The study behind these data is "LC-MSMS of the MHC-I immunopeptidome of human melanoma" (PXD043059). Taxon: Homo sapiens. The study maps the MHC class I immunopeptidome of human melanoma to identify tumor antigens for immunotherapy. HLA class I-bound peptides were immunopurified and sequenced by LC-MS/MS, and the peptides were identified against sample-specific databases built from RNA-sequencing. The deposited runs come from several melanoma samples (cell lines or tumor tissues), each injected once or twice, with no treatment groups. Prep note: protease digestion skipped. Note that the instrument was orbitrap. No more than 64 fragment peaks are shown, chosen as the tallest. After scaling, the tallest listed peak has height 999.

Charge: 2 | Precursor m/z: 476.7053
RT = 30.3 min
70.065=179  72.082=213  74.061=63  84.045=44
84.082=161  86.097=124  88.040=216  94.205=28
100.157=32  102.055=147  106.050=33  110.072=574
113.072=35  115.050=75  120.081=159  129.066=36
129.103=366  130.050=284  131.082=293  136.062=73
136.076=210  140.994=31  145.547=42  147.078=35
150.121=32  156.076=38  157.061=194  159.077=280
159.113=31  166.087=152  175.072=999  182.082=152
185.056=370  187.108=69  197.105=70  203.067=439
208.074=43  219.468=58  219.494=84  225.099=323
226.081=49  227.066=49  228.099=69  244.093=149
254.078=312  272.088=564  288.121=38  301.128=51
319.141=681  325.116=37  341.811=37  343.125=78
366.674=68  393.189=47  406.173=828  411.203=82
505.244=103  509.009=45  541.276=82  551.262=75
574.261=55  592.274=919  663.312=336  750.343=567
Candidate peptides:
* DSSASVSHY | 0.99
PTMs: none; Formula: C39H57N11O17; Share of listed intensity explained: 70%; Backbone bonds with an ion: 7 of 8; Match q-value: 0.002; Organism: Homo sapiens
Explained peaks: 175.072: a(2); 592.274: y(5); 406.173: y(3); 319.141: y(2); 110.072: H immonium; 750.343: y(7); 272.088: b(3)-H2O; 203.067: b(2); 185.056: b(2)-H2O; 663.312: y(6); 225.099: int(SH); 131.082: int(SA-CO); 159.077: int(SA); 88.040: a(1); 72.082: V immonium; 136.076: Y immonium; 182.082: y(1); 505.244: y(4); 411.203: int(SVSH); 343.125: b(4)-H2O; 197.105: int(SH-CO); 187.108: int(SV); 366.674: y(7)-H2O^2; 574.261: y(5)-H2O; 159.113: int(SV-CO)